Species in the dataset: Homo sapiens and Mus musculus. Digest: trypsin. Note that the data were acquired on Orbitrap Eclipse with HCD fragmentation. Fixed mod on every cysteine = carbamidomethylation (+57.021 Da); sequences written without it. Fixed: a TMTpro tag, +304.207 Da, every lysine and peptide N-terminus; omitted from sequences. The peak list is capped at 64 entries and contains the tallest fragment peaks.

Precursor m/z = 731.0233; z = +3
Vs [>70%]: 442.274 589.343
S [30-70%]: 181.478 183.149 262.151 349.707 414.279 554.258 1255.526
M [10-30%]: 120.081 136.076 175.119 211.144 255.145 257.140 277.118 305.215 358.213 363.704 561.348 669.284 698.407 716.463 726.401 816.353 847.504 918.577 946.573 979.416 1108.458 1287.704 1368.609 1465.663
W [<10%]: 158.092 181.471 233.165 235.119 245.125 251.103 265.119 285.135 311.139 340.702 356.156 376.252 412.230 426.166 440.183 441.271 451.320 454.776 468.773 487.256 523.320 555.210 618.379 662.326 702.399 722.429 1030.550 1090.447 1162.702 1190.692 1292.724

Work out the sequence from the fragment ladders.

Precursor m/z 731.0233, charge 3+, neutral mass 2190.048 Da.

y ladder, starting at 19.018 for water plus a proton, read from the C-terminus:
y1 175.119: +156.101 = R
y2 262.151: +87.032 = S
y4 554.258: +292.107 = a mass that would fit E + Y
y5 669.284: +115.026 = D
y6 816.353: +147.069 = F
y7 979.416: +163.063 = Y
y8 1108.458: +129.042 = E
y9 1255.526: +147.068 = F
y10 1368.609: +113.083 = L/I
y11 1465.663: +97.054 = P
The gap from the last y ion to the whole peptide (MH+) is 725.39, which corresponds to an unresolved gap

b series, read from the N-terminus, beginning at a proton (1.007):
b1 442.274: +441.267 = H with the terminal +304.21
b2 589.343: +147.069 = F
b3 726.401: +137.058 = H

These singly charged ions give only part of the sequence: HFHPLFEYFD[292.107]SR. Leu and Ile weigh the same, so both are written L.

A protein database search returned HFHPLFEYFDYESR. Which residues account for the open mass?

292.107 Da is YE, whose residues add up to 292.106.
The peptide's calculated mass is 2190.050 Da.

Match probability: 0.99
Annotated peaks: 120.081 imm F, 136.076 imm Y, 158.092 y1-NH3, 175.119 y1, 183.149 PL-CO internal, 211.144 PL internal, 235.119 HP internal, 245.125 y2-NH3, 257.140 FH-CO internal, 262.151 y2, 277.118 FE internal, 285.135 FH internal, 305.215 whole tag, 311.139 YF internal, 358.213 PLF internal, 363.704 b3^2+, 412.230 b4^2+, 414.279 a1, 426.166 YFD internal, 440.183 FEY internal, 442.274 b1, 468.773 b5^2+, 487.256 PLFE internal, 554.258 y4, 555.210 EYFD internal, 561.348 a2, 589.343 b2, 669.284 y5, 698.407 a3, 726.401 b3, 816.353 y6, 979.416 y7, 1090.447 y8-H2O, 1108.458 y8, 1255.526 y9, 1368.609 y10, 1465.663 y11